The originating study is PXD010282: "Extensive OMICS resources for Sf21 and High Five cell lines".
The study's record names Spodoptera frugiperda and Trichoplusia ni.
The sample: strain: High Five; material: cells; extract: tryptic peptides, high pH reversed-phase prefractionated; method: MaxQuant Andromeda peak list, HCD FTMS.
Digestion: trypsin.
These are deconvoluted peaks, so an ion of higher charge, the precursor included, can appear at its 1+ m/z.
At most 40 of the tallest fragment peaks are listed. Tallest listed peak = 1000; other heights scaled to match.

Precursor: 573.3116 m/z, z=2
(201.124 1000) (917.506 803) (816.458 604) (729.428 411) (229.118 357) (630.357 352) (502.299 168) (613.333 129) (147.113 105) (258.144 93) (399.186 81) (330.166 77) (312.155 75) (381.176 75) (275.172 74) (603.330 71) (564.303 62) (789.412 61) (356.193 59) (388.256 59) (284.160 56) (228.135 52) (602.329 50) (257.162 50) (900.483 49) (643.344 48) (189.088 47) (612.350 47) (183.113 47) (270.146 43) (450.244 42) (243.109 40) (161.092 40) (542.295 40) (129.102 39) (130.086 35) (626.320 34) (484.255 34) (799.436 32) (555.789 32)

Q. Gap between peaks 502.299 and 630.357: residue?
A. The spacing comes out at 128.058. That corresponds to glutamine (Q), residue mass 128.059.

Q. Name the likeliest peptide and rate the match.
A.
1) DLTSVQNLQK [0.99]

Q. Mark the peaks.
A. 147.11 (y1 +K), 275.17 (y2 +Q), 388.26 (y3 +L), 502.30 (y4 +N), 630.36 (y5 +Q), 729.43 (y6 +V), 816.46 (y7 +S), 917.51 (y8 +T), 229.12 (b2 +DL), 330.17 (b3 +T), 129.10 (y1-H2O), 130.09 (y1-NH3), 257.16 (y2-H2O), 258.14 (y2-NH3), 613.33 (y5-NH3), 799.44 (y7-NH3), 900.48 (y8-NH3), 312.16 (b3-H2O), 399.19 (b4-H2O), 626.32 (b6-H2O), 201.12 (a2), 564.30 (parent-H2O++), 161.09 (internal TS-CO), 189.09 (internal TS), 228.14 (internal VQ), 243.11 (internal QN), 356.19 (internal QNL), 484.26 (internal QNLQ)

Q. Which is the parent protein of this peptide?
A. Spectrin alpha chain isoform X1 (LOC118262349, A0A9R0DVP7, Spodoptera frugiperda), residues 713 to 722; it is shared, with other genes numbering 1.